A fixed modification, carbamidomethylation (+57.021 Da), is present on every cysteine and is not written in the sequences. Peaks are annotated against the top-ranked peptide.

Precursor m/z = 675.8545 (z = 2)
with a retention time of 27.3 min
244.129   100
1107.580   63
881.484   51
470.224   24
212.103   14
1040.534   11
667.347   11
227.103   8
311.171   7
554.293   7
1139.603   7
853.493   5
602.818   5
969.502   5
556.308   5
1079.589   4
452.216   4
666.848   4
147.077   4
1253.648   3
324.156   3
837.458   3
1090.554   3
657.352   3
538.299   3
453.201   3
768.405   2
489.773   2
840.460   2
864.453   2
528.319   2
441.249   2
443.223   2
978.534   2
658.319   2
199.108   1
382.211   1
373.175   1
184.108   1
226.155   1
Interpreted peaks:
* 147.077 = y1
* 244.129 = y2
* 373.175 = y3
* 470.224 = y4
* 840.460 = y7
* 969.502 = y8
* 1040.534 = y9
* 1139.603 = y10
* 1253.648 = y11
* 212.103 = b2
* 311.171 = b3
* 382.211 = b4
* 667.347 = b6
* 768.405 = b7
* 881.484 = b8
* 441.249 = b8^2
* 978.534 = b9
* 489.773 = b9^2
* 1107.580 = b10
* 554.293 = b10^2
* 602.818 = b11^2
* 227.103 = y2-NH3
* 452.216 = y4-H2O
* 453.201 = y4-NH3
* 864.453 = b8-NH3
* 1090.554 = b10-NH3
* 184.108 = a2
* 853.493 = a8
* 1079.589 = a10
* 666.848 = prec-H2O^2
* 324.156 = int(PEP)
Best candidate: PNVAERTIPEPQ
Certainty: high
Also possible: none found
Modifications: none | Monoisotopic mass: 1349.6939 Da | Precursor mass error: +0.4 ppm | Intensity explained: 94% | Bond coverage: 11 of 11 | Neutral mass: 1349.694 Da | Residues whose order the peaks leave open: none

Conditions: How were the ions fragmented? By HCD. Origin: chemical peptide synthesis.